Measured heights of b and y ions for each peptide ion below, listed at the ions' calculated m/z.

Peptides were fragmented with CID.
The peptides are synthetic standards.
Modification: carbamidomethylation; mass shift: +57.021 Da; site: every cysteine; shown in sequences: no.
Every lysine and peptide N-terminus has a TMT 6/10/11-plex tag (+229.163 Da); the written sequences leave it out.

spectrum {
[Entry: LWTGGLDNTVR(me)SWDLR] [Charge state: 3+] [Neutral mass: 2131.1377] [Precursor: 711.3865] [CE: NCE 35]
|MZ|Abundance|ion|
|---|---|---|
|922.978|100|b14(2+)|
|288.203|18|y2|
|580.812|5|y9(2+)|
|972.535|5|b7|
|895.453|2|y15(2+)|
|979.520|2|b15(2+)|
|343.254|1|b1|
}

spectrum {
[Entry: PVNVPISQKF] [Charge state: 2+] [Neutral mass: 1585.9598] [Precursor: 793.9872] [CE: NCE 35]
|MZ|Abundance|ion|
|---|---|---|
|948.572|100|y6|
|711.448|57|b9(2+)|
|540.334|51|b3|
|639.403|48|b4|
|1161.683|16|y8|
|738.435|15|y4|
|426.291|13|b2|
|1047.640|13|y7|
|523.344|9|y2|
|849.540|8|b6|
|651.403|5|y3|
|524.324|4|y7(2+)|
|1064.630|4|b8|
|851.519|3|y5|
|936.572|3|b7|
|1260.751|3|y9|
|736.456|2|b5|
}

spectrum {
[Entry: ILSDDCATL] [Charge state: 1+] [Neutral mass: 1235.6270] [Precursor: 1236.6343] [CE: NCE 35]
|MZ|Abundance|ion|
|---|---|---|
|773.424|100|b5|
|1105.540|58|b8|
|1004.492|57|b7|
|658.397|53|b4|
|933.455|37|b6|
|456.338|13|b2|
|543.370|9|b3|
|894.387|4|y8|
}

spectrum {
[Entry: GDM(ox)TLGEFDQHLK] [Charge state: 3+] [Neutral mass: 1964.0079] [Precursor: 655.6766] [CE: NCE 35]
|MZ|Abundance|ion|
|---|---|---|
|489.360|100|y2|
|376.276|77|y1|
|738.835|62|b11(2+)|
|626.419|38|y3|
|763.386|38|b5|
|795.377|38|b12(2+)|
|313.713|31|y3(2+)|
|377.742|31|y4(2+)|
|949.450|31|b7|
|1211.545|31|b9|
|508.790|23|y6(2+)|
|402.219|15|b2|
|782.406|15|y11(2+)|
|869.504|15|y5|
|1339.604|15|b10|
|601.822|8|y8(2+)|
|754.477|8|y4|
}

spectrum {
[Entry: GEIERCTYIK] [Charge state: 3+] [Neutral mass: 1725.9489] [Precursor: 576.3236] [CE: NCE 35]
|MZ|Abundance|ion|
|---|---|---|
|535.305|100|y6(2+)|
|376.276|87|y1|
|489.360|84|y2|
|658.361|61|b4|
|407.735|58|b5(2+)|
|652.423|48|y3|
|416.234|42|b2|
|529.318|42|b3|
|656.368|42|y8(2+)|
|676.348|39|b9(2+)|
|753.471|32|y4|
|913.501|29|y5|
|487.750|16|b6(2+)|
|538.274|16|b7(2+)|
|619.805|16|b8(2+)|
|377.239|13|y4(2+)|
|599.826|6|y7(2+)|
|720.890|6|y9(2+)|
|287.192|3|b1|
|1351.688|3|b9|
}

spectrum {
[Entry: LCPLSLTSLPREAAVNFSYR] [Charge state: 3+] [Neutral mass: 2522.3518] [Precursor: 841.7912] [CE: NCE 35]
|MZ|Abundance|ion|
|---|---|---|
|1091.060|100|y19(2+)|
|1011.044|81|y18(2+)|
|976.545|38|b16(2+)|
|503.285|26|b2|
|919.524|25|b15(2+)|
|1093.596|25|b18(2+)|
|798.953|24|b12(2+)|
|1175.127|23|b19(2+)|
|785.394|22|y6|
|800.454|19|b5|
|927.468|19|y8|
|713.422|17|b4|
|869.990|15|b14(2+)|
|805.918|14|y14(2+)|
|1050.080|13|b17(2+)|
|1056.511|13|y9|
|343.254|12|b1|
|856.431|12|y7|
|962.518|12|y17(2+)|
|655.336|10|y11(2+)|
|686.326|9|y5|
|905.976|9|y16(2+)|
|734.431|8|b11(2+)|
|1101.618|8|b8|
|755.394|7|y13(2+)|
|913.538|7|b6|
|572.283|6|y4|
|1214.702|6|b9|
|1014.586|5|b7|
|711.878|4|y12(2+)|
|862.460|4|y15(2+)|
|425.214|3|y3|
|528.759|3|y9(2+)|
|600.338|3|b3|
|338.182|2|y2|
|606.810|2|y10(2+)|
|834.471|2|b13(2+)|
|1309.665|2|y11|
|1509.781|2|y13|
|428.719|1|y7(2+)|
}

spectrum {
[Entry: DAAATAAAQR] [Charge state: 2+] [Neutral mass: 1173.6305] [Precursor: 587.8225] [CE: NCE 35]
|MZ|Abundance|ion|
|---|---|---|
|830.448|100|y9|
|801.430|82|b7|
|345.197|81|b1|
|872.468|63|b8|
|759.411|55|y8|
|730.393|52|b6|
|487.271|50|b3|
|558.308|47|b4|
|688.374|44|y7|
|416.234|41|b2|
|659.356|39|b5|
|1000.526|38|b9|
|617.337|28|y6|
|516.289|20|y5|
|175.119|16|y1|
|445.252|10|y4|
|374.215|7|y3|
|344.690|6|y7(2+)|
|303.178|4|y2|
|415.728|4|y9(2+)|
}

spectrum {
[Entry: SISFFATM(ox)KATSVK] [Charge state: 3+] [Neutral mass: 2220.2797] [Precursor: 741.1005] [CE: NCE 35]
|MZ|Abundance|ion|
|---|---|---|
|376.276|100|y1|
|663.424|100|y4|
|779.939|100|b10(2+)|
|896.508|100|y12(2+)|
}